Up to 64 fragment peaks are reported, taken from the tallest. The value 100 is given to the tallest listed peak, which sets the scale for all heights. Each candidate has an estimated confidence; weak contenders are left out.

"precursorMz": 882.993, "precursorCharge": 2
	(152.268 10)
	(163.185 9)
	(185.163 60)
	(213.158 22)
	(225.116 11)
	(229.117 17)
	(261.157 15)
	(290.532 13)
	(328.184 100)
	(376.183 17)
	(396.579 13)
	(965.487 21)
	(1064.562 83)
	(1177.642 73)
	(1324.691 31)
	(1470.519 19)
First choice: LVDLFLVEEIFQTAK - probable, 90%
Modified residues: none; Formula: C84H133N17O24; Calculated mass: 1763.9709 Da; Protein match: Germinal-center associated nuclear protein (MCM3AP, O60318); Termini: one end was not made by the enzyme; Stretches of unproven order: L1-V2, E8-K15
Identified fragments: 185.163 a2, 213.158 b2, 229.117 internal DL, 261.157 internal LF, 328.184 b3, 376.183 internal DLF, 965.487 y8, 1064.562 y9, 1177.642 y10, 1324.691 y11

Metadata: The biological source of the sample is Homo sapiens. Experimental condition: strain: HCT116; material: cells; treatment: doxorubicin and biotin; dose: doxorubicin 1 µM; biotin 50 µM; time: 24 h; medium: McCoy's 5A with dialyzed FBS; extract: streptavidin enrichment of biotinylated proteins. enzyme=trypsin. Acquisition instrument: Q Exactive. Peaks come from MaxQuant's processed lists, in which most multiply charged fragments are given as 1+.